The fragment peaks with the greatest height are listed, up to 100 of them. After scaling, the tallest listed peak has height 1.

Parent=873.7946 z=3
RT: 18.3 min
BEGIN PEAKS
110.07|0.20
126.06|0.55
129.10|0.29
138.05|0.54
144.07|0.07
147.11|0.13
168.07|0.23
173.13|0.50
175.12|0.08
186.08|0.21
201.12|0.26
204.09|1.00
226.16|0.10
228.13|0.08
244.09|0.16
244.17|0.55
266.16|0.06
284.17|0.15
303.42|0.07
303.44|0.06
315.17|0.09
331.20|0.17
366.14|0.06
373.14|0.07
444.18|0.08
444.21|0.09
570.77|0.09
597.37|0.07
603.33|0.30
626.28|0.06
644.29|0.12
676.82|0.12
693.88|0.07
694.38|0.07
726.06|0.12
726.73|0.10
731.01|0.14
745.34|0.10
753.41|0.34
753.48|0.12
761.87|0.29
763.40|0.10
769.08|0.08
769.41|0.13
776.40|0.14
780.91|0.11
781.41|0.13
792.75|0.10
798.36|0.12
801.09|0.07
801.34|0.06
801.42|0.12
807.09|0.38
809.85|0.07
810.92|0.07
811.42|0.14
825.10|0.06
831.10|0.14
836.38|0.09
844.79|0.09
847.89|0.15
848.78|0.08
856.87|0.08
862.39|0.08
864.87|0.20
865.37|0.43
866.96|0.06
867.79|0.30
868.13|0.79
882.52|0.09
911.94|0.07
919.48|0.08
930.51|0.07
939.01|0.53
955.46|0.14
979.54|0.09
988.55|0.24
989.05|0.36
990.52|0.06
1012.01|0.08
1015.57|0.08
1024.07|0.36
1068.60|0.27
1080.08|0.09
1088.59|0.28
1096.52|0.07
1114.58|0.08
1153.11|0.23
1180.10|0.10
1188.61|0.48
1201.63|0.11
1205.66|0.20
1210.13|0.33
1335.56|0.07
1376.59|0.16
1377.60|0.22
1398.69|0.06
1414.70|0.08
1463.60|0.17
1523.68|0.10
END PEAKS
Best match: SLNEEAVKKDNSVHWERPQKPK (prob. 99%)
Mods: none
Calculated monoisotopic mass: 2618.3565 Da
Precursor mass error: +2.1 ppm
Bonds covered: 16 of 21
Protein match: Alpha-2-macroglobulin (A2M, P01023)
Measured neutral mass: 2618.362 Da
Annotation: immonium H = 110.07, y1-H2O = 129.10, y1 = 147.11, a2 = 173.13, b2 = 201.12, y2-H2O = 226.16, internal-LN = 228.13, internal-NE = 244.09, y2 = 244.17, b3 = 315.17, internal-NEE = 373.14, internal-NEEA = 444.18, b4 = 444.21, y5 = 597.37, y9++ = 603.33, b6-H2O = 626.28, b6 = 644.29, y12++ = 753.41, y6 = 753.48, y19+++ = 769.08, y19+++ isotope = 769.41, b14++ = 776.40, y20+++ = 807.09, y13++ = 810.92, y13++ isotope = 811.42, y21+++ = 844.79, prec-H2O+++ = 867.79, prec-NH3+++ = 868.13, y7 = 882.52, y15-NH3++ = 930.51, y15++ = 939.01, y16-H2O++ = 979.54, y16++ = 988.55, y16++ isotope = 989.05, b17++ = 1012.01, y17++ = 1024.07, y8 = 1068.60, y18-NH3++ = 1080.08, y18++ = 1088.59, b10 = 1114.58, y19++ = 1153.11, b20-NH3++ = 1180.10, b20++ = 1188.61, y20-NH3++ = 1201.63, y9 = 1205.66, y20++ = 1210.13

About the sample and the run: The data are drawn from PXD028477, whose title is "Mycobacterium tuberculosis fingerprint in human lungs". Species listed for the study: Homo sapiens and Mycobacterium tuberculosis H37Rv. Recorded for this sample: material: exhaled breath condensate; extract: total protein, trypsin digest. The peptides result from digestion with trypsin. MS used: Q Exactive HF-X.